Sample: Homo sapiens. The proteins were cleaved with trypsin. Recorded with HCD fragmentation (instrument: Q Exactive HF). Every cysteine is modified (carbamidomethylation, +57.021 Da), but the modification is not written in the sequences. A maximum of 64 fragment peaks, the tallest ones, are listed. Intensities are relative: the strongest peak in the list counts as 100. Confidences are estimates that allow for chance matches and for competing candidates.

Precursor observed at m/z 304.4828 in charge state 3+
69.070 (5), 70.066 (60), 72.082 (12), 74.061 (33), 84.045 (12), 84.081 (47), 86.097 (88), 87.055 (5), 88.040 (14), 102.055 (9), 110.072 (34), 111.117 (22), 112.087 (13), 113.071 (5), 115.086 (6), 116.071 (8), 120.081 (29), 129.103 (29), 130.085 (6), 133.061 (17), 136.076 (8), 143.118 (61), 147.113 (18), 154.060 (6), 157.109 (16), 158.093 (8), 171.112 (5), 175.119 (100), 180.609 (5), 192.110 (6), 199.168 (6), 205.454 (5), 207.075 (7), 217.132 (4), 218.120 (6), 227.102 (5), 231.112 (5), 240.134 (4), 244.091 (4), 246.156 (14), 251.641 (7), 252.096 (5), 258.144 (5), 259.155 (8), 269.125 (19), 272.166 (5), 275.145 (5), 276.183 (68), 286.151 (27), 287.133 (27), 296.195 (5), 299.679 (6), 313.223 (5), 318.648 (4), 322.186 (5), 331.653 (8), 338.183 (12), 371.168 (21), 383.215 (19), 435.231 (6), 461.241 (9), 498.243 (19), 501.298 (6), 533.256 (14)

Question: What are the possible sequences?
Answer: GLDQDHAR
Estimated probability: 0.98
Competing matches: none close

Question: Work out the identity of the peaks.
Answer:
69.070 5 ?
70.066 60 ?
72.082 12 ?
74.061 33 ?
84.045 12 immonium Q-NH3
84.081 47 ?
86.097 88 immonium L/I
87.055 5 ?
88.040 14 immonium D
102.055 9 ?
110.072 34 immonium H
111.117 22 ?
112.087 13 immonium R-NH3
113.071 5 ?
115.086 6 ?
116.071 8 ?
120.081 29 ?
129.103 29 ?
130.085 6 ?
133.061 17 ?
136.076 8 ?
143.118 61 a2
147.113 18 ?
154.060 6 ?
157.109 16 y1-H2O
158.093 8 y1-NH3
171.112 5 b2
175.119 100 y1
180.609 5 ?
192.110 6 y3^2
199.168 6 ?
205.454 5 ?
207.075 7 ?
217.132 4 ?
218.120 6 ?
227.102 5 ?
231.112 5 ?
240.134 4 ?
244.091 4 ?
246.156 14 y2
251.641 7 ?
252.096 5 ?
258.144 5 a3
259.155 8 ?
269.125 19 ?
272.166 5 ?
275.145 5 ?
276.183 68 ?
286.151 27 ?
287.133 27 ?
296.195 5 ?
299.679 6 ?
313.223 5 ?
318.648 4 ?
322.186 5 ?
331.653 8 ?
338.183 12 ?
371.168 21 y6^2
383.215 19 y3
435.231 6 ?
461.241 9 ?
498.243 19 y4
501.298 6 ?
533.256 14 ?

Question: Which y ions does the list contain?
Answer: y1, y2, y3, y4 and y6.

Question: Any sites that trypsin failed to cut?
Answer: There are none.